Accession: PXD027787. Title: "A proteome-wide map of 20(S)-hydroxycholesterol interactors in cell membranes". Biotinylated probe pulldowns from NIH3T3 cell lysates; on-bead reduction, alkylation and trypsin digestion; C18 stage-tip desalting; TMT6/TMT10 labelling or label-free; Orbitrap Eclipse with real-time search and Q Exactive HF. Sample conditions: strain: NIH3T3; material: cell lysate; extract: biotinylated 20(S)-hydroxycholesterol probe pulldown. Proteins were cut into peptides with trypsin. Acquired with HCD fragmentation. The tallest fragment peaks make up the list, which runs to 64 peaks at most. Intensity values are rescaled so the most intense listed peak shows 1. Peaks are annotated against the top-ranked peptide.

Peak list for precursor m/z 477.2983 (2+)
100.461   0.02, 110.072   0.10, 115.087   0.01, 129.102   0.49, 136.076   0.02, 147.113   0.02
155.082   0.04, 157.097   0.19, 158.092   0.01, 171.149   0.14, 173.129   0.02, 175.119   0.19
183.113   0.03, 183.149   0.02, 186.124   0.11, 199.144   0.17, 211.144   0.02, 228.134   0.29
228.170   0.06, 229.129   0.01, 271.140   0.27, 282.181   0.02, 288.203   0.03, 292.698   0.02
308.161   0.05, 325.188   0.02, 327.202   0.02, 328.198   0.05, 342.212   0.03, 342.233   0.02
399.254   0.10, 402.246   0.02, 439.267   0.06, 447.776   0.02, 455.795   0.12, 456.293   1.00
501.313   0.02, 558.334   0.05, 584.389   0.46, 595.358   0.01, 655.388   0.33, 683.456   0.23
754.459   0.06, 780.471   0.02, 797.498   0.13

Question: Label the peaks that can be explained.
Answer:
| m/z | ion |
|---|---|
| 175.119 | y1 |
| 456.293 | y4 |
| 584.389 | y5 |
| 292.698 | y5²⁺ |
| 683.456 | y6 |
| 342.233 | y6²⁺ |
| 797.498 | y7 |
| 399.254 | y7²⁺ |
| 157.097 | b1 |
| 271.140 | b2 |
| 595.358 | b5 |
| 158.092 | y1-NH3 |
| 229.129 | y2-NH3 |
| 439.267 | y4-NH3 |
| 780.471 | y7-NH3 |
| 129.102 | a1 |
| 342.212 | a3 |
| 183.149 | internal PL-CO |
| 211.144 | internal PL |
| 228.170 | internal VK |
| 282.181 | internal PLA |

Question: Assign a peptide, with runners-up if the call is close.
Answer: (carb)-LNVKPLAR (strong, 90%)